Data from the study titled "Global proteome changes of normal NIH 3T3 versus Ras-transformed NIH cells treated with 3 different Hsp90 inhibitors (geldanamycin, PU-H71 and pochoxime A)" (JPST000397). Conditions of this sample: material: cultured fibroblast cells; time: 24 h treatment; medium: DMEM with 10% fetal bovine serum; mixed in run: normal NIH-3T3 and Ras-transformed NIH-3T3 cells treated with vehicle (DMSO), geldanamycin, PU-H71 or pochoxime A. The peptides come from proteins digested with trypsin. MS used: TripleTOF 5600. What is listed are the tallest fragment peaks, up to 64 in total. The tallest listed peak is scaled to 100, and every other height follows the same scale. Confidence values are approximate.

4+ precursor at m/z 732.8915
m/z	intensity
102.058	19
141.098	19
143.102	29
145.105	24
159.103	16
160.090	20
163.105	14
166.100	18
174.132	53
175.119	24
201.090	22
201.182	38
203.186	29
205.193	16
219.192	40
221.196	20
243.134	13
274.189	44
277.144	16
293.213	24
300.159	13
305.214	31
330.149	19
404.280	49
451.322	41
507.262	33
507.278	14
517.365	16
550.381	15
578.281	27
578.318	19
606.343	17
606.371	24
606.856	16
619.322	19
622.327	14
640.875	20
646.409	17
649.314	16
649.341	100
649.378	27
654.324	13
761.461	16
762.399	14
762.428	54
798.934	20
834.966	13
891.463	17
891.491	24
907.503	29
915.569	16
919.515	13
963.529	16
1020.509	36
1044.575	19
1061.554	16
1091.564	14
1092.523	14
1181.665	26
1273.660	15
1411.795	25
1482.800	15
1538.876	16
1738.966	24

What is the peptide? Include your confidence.
[iTRAQ8plex]-SDAALEEAVAEVLDHRPIEQK[iTRAQ8plex]
Confidence: probable

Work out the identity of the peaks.
whole tag = 305.21; y1+ = 451.32; b2+ = 507.28; b3+ = 578.32; y7++ = 606.37; b4+ = 649.34; b5+ = 762.43; b6+ = 891.46; y13++ = 919.52; b7+ = 1020.51; b8+ = 1091.56; y10+ = 1538.88; y12+ = 1738.97

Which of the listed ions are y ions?
y1, y7, y10, y12 and y13.

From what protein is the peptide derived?
Exopolyphosphatase PRUNE1 (Prune1, Q8BIW1), residues 113 to 133.

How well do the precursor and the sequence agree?
Expected m/z 732.9026; deviation -15.2 ppm.

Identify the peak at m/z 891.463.
m/z 891.463 represents b6+, namely the first 6 residues (SDAALE), charge 1+.